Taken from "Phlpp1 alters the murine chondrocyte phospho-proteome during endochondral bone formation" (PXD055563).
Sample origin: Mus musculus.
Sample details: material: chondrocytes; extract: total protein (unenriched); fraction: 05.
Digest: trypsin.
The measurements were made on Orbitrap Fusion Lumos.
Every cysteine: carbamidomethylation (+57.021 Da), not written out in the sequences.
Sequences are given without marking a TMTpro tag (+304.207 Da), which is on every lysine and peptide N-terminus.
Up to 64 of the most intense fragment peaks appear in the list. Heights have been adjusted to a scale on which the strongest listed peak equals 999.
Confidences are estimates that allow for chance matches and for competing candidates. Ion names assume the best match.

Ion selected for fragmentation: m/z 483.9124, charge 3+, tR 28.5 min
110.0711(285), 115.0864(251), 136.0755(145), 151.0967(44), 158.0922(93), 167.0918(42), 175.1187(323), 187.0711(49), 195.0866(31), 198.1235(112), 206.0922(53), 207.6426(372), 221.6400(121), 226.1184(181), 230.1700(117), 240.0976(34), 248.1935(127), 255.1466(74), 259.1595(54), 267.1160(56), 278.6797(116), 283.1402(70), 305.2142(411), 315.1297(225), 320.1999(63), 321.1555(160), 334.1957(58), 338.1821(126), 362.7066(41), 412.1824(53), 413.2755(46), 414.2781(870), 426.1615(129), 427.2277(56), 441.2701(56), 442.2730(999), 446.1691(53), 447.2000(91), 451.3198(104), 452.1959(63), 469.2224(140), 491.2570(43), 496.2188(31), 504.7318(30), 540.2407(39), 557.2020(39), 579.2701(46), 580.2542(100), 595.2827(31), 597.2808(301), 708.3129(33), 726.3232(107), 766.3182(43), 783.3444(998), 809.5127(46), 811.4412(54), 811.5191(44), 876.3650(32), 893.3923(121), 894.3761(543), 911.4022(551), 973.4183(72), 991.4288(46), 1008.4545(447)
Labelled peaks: b(1) 442.27; y(6) 783.34; a(1) 414.28; y(7) 911.40; y(7)-NH3 894.38; y(8) 1008.45; cleaved tag 305.21; y(1) 175.12; y(4) 597.28; immonium H 110.07; int(QGE) 315.13; int(PQ) 226.12; y(2)-NH3 321.16; immonium Y 136.08; y(3) 469.22; y(2) 338.18; y(7)-H2O 893.39; b(1)++ 221.64; int(PQ-CO) 198.12; y(5) 726.32; y(4)-NH3 580.25; y(1)-NH3 158.09; y(7)-H2O++ 447.20; int(PQG) 283.14; y(3)-NH3 452.20; b(3)++ 334.20; b(5)++ 427.23; int(GEQM) 446.17; int(PQGE) 412.18; int(GE) 187.07; y(8)-NH3 991.43; y(4)-H2O 579.27; b(6)++ 491.26; y(6)-NH3 766.32; b(4)++ 362.71; int(PQGEQ) 540.24; y(5)-H2O 708.31; y(8)-NH3++ 496.22; y(8)++ 504.73
Putative peptide: HPQGEQMYR (99%)
Modifications: only the fixed ones | Chemical formula: C56[13C]7H97N17[15N]2O18S | Calculated monoisotopic mass: 1448.7155 Da | Intensity explained: 80% | Bonds covered: 8 of 8 | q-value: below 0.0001 | Protein match: Plectin (Plec, Q9QXS1) | Location: 612-620 | Measured neutral mass: 1448.715 Da | Order taken from the database: none